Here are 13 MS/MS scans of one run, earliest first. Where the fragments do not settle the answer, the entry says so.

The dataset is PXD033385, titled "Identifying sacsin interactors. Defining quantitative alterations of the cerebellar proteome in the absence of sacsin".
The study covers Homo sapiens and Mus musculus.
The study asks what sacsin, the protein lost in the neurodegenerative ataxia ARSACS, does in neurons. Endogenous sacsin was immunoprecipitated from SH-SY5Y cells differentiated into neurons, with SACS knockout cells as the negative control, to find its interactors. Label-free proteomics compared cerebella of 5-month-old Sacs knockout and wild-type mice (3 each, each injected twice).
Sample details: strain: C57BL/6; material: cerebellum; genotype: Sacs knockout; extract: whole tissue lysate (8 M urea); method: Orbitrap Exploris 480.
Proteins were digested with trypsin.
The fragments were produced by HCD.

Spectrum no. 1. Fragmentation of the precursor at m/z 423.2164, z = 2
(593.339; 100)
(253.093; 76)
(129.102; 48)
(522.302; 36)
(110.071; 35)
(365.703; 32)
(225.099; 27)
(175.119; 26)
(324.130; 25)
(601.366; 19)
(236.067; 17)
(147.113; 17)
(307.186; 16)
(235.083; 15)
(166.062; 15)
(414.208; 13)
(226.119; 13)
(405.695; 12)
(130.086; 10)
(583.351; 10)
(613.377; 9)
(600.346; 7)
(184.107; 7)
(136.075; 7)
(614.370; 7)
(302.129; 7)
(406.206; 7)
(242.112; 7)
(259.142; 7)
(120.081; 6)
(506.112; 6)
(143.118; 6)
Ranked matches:
1. DHAVFTR 0.65
2. something unlisted 0.35
Neutral mass: 844.418 Da
Peak annotations:
(593.339; 100) (y5)
(253.093; 76) (b2)
(129.102; 48) (?)
(522.302; 36) (y4)
(110.071; 35) (immonium H)
(365.703; 32) (y6^2)
(225.099; 27) (a2)
(175.119; 26) (y1)
(324.130; 25) (b3)
(601.366; 19) (?)
(236.067; 17) (?)
(147.113; 17) (?)
(307.186; 16) (?)
(235.083; 15) (b2-H2O)
(166.062; 15) (?)
(414.208; 13) (parent-H2O^2)
(226.119; 13) (?)
(405.695; 12) (?)
(130.086; 10) (?)
(583.351; 10) (?)
(613.377; 9) (?)
(600.346; 7) (?)
(184.107; 7) (?)
(136.075; 7) (?)
(614.370; 7) (?)
(302.129; 7) (?)
(406.206; 7) (y3-NH3)
(242.112; 7) (?)
(259.142; 7) (y2-NH3)
(120.081; 6) (immonium F)
(506.112; 6) (?)
(143.118; 6) (?)

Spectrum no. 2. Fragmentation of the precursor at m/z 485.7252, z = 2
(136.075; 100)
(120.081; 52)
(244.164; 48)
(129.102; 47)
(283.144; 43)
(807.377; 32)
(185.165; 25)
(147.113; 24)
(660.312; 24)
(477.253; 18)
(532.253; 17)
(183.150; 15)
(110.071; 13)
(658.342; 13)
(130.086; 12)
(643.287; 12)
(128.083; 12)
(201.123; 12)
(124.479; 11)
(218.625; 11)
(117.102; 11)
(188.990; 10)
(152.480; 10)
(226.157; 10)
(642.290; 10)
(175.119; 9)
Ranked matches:
1. YFQC(cam)QPK 0.95
Formula: C44H63N11O12S | Matched intensity: 69% | Neutral mass: 969.436 Da | Residues whose order the peaks leave open: C4-Q5
Peak annotations:
(136.075; 100) (immonium Y)
(120.081; 52) (immonium F)
(244.164; 48) (y2)
(129.102; 47) (y1-H2O)
(283.144; 43) (a2)
(807.377; 32) (y6)
(185.165; 25) (?)
(147.113; 24) (y1)
(660.312; 24) (y5)
(477.253; 18) (?)
(532.253; 17) (y4)
(183.150; 15) (?)
(110.071; 13) (?)
(658.342; 13) (?)
(130.086; 12) (y1-NH3)
(643.287; 12) (y5-NH3)
(128.083; 12) (?)
(201.123; 12) (?)
(124.479; 11) (?)
(218.625; 11) (?)
(117.102; 11) (?)
(188.990; 10) (?)
(152.480; 10) (?)
(226.157; 10) (?)
(642.290; 10) (?)
(175.119; 9) (?)

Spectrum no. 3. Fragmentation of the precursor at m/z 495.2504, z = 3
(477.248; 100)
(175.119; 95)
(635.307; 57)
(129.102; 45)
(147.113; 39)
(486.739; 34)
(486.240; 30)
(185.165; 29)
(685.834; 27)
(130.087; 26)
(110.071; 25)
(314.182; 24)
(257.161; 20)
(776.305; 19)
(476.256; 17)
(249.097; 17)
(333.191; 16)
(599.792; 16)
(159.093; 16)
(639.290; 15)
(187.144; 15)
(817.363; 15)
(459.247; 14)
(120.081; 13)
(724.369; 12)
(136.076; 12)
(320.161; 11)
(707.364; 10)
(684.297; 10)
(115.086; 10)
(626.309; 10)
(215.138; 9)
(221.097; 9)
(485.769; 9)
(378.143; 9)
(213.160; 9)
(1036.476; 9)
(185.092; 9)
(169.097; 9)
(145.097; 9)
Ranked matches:
1. LTAFDRTNTETSK 0.90
Formula: C62H102N18O24 | Matched intensity: 32% | Neutral mass: 1482.729 Da | Residues whose order the peaks leave open: F4-S12
Peak annotations:
(477.248; 100) (?)
(175.119; 95) (?)
(635.307; 57) (y11^2)
(129.102; 45) (y1-H2O)
(147.113; 39) (y1)
(486.739; 34) (?)
(486.240; 30) (?)
(185.165; 29) (?)
(685.834; 27) (y12^2)
(130.087; 26) (y1-NH3)
(110.071; 25) (?)
(314.182; 24) (?)
(257.161; 20) (?)
(776.305; 19) (?)
(476.256; 17) (?)
(249.097; 17) (?)
(333.191; 16) (?)
(599.792; 16) (y10^2)
(159.093; 16) (y3-H2O^2)
(639.290; 15) (?)
(187.144; 15) (a2)
(817.363; 15) (?)
(459.247; 14) (?)
(120.081; 13) (immonium F)
(724.369; 12) (?)
(136.076; 12) (?)
(320.161; 11) (internal-TAF)
(707.364; 10) (?)
(684.297; 10) (?)
(115.086; 10) (?)
(626.309; 10) (y11-H2O^2)
(215.138; 9) (b2)
(221.097; 9) (?)
(485.769; 9) (?)
(378.143; 9) (?)
(213.160; 9) (?)
(1036.476; 9) (?)
(185.092; 9) (?)
(169.097; 9) (?)
(145.097; 9) (?)

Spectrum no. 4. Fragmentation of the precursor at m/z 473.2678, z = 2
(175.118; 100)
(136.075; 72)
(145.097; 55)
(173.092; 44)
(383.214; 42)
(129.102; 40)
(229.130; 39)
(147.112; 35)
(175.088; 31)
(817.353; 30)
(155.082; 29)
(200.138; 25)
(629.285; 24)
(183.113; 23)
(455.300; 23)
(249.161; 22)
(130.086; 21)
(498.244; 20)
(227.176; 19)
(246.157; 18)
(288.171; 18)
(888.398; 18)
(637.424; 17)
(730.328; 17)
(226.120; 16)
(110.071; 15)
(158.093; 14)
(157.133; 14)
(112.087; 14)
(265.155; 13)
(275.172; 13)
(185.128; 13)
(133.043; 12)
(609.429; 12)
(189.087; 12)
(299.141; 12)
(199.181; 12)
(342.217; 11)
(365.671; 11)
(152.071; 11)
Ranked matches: unidentified
Neutral mass: 944.521 Da

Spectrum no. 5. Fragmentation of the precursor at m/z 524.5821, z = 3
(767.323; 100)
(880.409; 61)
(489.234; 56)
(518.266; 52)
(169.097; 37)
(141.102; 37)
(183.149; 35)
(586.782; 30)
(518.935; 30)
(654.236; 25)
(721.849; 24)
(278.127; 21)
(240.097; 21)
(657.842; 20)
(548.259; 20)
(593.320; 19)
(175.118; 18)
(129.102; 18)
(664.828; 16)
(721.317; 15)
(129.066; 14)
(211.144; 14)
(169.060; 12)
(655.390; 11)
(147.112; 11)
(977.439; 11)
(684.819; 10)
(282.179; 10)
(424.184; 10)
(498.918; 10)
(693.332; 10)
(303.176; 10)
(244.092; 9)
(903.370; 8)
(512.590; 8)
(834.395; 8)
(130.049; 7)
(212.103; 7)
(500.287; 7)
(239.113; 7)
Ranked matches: unknown
Neutral mass: 1570.724 Da

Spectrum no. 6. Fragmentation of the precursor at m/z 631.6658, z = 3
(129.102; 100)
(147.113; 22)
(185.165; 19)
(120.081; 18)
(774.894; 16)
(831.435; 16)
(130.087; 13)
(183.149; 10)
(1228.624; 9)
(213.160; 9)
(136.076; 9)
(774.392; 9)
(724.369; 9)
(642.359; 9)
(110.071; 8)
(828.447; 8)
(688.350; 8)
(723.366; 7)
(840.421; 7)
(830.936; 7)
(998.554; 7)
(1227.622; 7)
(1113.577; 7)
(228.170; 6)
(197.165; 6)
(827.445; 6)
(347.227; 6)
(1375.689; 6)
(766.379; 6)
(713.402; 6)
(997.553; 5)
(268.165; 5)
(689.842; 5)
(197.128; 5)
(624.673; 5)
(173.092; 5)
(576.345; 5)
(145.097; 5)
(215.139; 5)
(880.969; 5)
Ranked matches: no peptide assigned
Neutral mass: 1891.976 Da

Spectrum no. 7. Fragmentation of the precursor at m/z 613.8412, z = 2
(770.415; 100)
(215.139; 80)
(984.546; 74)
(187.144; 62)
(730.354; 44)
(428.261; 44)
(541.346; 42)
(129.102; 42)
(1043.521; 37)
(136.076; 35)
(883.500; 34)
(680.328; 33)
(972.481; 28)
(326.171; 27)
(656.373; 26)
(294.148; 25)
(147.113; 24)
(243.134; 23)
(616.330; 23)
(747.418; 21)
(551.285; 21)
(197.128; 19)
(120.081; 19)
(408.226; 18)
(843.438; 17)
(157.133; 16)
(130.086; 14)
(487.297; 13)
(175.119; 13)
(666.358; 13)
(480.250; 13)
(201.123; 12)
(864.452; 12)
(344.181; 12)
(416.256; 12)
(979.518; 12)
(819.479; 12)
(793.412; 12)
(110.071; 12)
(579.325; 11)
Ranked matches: unassigned
Neutral mass: 1225.668 Da

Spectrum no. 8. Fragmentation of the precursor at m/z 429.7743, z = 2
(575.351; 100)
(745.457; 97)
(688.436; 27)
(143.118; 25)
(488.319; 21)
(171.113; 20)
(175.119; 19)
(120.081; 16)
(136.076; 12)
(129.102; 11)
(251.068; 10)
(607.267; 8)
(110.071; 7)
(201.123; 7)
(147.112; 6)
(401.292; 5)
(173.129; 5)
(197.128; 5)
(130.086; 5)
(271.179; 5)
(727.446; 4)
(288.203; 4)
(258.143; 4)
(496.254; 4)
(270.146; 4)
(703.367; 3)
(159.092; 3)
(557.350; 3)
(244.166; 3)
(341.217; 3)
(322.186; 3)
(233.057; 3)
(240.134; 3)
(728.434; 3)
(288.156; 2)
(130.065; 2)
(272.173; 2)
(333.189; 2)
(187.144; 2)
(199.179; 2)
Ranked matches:
1. LGISSLIR 0.99
Formula: C38H71N11O11 | Matched intensity: 75% | Neutral mass: 857.534 Da | Residues whose order the peaks leave open: none
Peak annotations:
(575.351; 100) (y5)
(745.457; 97) (y7)
(688.436; 27) (y6)
(143.118; 25) (a2)
(488.319; 21) (y4)
(171.113; 20) (b2)
(175.119; 19) (y1)
(120.081; 16) (?)
(136.076; 12) (?)
(129.102; 11) (?)
(251.068; 10) (?)
(607.267; 8) (?)
(110.071; 7) (?)
(201.123; 7) (internal-IS)
(147.112; 6) (?)
(401.292; 5) (y3)
(173.129; 5) (internal-IS-CO)
(197.128; 5) (?)
(130.086; 5) (?)
(271.179; 5) (y2-NH3)
(727.446; 4) (y7-H2O)
(288.203; 4) (y2)
(258.143; 4) (internal-GIS)
(496.254; 4) (?)
(270.146; 4) (internal-ISS-H2O)
(703.367; 3) (?)
(159.092; 3) (?)
(557.350; 3) (?)
(244.166; 3) (?)
(341.217; 3) (?)
(322.186; 3) (?)
(233.057; 3) (?)
(240.134; 3) (internal-GIS-H2O)
(728.434; 3) (y7-NH3)
(288.156; 2) (internal-ISS)
(130.065; 2) (?)
(272.173; 2) (?)
(333.189; 2) (?)
(187.144; 2) (?)
(199.179; 2) (?)

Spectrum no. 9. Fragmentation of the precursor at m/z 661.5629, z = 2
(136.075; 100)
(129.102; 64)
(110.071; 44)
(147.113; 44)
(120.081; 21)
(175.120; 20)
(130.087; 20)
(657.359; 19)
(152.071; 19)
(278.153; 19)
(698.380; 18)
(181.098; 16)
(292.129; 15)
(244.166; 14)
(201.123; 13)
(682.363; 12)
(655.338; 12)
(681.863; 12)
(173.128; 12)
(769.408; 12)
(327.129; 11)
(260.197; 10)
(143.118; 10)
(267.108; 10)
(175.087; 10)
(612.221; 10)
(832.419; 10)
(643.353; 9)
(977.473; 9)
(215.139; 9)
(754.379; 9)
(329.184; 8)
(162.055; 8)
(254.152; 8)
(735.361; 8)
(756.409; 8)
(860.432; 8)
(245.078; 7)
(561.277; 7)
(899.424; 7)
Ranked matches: no peptide assigned
Neutral mass: 1321.111 Da

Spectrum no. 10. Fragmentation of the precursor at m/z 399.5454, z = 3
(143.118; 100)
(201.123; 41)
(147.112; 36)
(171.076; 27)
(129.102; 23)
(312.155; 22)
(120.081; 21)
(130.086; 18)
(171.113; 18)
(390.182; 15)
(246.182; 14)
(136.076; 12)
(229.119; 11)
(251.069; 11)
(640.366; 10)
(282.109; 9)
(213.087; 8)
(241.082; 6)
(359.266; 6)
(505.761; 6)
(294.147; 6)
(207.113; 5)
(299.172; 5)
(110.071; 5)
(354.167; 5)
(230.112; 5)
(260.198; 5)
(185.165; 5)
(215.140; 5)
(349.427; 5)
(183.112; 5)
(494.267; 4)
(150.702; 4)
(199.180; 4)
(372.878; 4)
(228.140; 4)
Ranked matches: unknown
Neutral mass: 1195.614 Da

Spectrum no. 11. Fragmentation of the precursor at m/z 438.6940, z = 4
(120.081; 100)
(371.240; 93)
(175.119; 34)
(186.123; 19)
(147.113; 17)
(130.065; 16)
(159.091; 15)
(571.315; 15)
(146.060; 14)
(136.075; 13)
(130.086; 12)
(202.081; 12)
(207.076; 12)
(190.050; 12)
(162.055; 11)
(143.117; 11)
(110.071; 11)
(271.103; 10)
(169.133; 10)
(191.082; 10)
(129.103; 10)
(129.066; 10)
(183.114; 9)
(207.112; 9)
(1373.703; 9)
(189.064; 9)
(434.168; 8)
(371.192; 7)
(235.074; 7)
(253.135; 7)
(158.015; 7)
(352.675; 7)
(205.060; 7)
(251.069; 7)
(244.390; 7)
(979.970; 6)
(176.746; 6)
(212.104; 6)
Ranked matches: no peptide assigned
Neutral mass: 1750.747 Da

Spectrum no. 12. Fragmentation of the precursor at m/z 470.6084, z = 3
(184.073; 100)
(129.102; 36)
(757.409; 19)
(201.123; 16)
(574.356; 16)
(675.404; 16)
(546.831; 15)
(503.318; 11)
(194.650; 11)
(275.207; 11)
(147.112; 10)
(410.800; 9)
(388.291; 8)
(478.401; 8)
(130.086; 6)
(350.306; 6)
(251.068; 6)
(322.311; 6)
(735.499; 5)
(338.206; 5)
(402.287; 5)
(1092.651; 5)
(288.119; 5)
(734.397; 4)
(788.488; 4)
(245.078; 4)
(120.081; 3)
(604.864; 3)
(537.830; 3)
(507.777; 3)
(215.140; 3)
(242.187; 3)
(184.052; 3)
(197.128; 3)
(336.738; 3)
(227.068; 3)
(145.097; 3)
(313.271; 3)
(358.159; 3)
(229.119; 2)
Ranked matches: unidentified
Neutral mass: 1408.803 Da

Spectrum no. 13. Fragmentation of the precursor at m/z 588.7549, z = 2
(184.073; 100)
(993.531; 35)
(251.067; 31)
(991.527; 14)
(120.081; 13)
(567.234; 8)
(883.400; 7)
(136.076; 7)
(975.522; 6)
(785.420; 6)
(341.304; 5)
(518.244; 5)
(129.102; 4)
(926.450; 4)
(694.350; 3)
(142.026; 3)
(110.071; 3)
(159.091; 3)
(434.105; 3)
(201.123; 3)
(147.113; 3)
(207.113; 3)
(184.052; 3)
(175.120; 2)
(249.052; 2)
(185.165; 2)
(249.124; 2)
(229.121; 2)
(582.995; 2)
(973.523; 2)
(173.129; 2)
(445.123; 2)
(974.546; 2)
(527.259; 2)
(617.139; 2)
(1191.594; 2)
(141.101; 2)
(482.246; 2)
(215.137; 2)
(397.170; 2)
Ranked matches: unknown
Neutral mass: 1175.495 Da